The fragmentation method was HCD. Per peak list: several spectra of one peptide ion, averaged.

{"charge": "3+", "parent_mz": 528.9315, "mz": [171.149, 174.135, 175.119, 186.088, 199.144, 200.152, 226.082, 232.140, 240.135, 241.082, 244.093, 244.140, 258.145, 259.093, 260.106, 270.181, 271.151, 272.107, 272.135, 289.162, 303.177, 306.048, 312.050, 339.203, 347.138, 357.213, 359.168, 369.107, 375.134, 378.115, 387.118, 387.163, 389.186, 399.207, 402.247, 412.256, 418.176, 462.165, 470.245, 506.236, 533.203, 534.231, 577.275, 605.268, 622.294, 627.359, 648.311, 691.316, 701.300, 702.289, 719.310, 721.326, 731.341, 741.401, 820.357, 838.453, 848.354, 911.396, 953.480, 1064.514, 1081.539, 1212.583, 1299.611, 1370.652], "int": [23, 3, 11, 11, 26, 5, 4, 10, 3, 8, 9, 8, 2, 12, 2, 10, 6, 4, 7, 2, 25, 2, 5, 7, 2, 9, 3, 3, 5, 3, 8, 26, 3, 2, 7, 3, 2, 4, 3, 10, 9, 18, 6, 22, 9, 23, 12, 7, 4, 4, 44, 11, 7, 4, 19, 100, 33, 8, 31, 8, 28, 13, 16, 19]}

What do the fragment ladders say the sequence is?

The 3+ precursor ion, m/z 528.9315, has neutral mass 1583.773 Da.

y series, C-terminal residue first, counted from water plus a proton (19.018):
y1 175.119: +156.101 = R
y2 232.140: +57.021 = G
y3 303.177: +71.037 = A
y4 402.247: +99.070 = V
y6 627.359: +225.112 = maybe P + Q; order not shown
y7 741.401: +114.042 = N
y8 838.453: +97.052 = P
y9 953.480: +115.027 = D
y10 1081.539: +128.059 = Q
From the end of the y ladder to the whole peptide (MH+): 503.24 = a gap, left open

In the b series, reading runs from the N-terminus and begins at a proton (1.007):
b2 199.144: +198.137 = possibly V + V
b3 270.181: +71.037 = A
b4 357.213: +87.032 = S

Joining the ladders at b 357.213 and y 1081.539: 147.04 = M(+15.99)

Partial sequence: <gap 198.137>ASM(+15.99)QDPN<gap 225.112>VAGR.

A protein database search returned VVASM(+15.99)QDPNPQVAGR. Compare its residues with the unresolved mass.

198.137 Da is VV, whose residues add up to 198.137.
225.112 Da is PQ, whose residues add up to 225.111.
The whole peptide comes to 1583.773 Da, against 1583.773 measured.

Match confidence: very high, 99%
Fragment assignments:
  171.149 a2+
  175.119 y1+
  199.144 b2+
  232.140 y2+
  240.135 internal VAS-H2O
  244.093 internal QD
  258.145 internal VAS
  270.181 b3+
  303.177 y3+
  339.203 b4-H2O+
  357.213 b4+
  402.247 y4+
  627.359 y6+
  741.401 y7+
  838.453 y8+
  953.480 y9+
  1064.514 y10-NH3+
  1081.539 y10+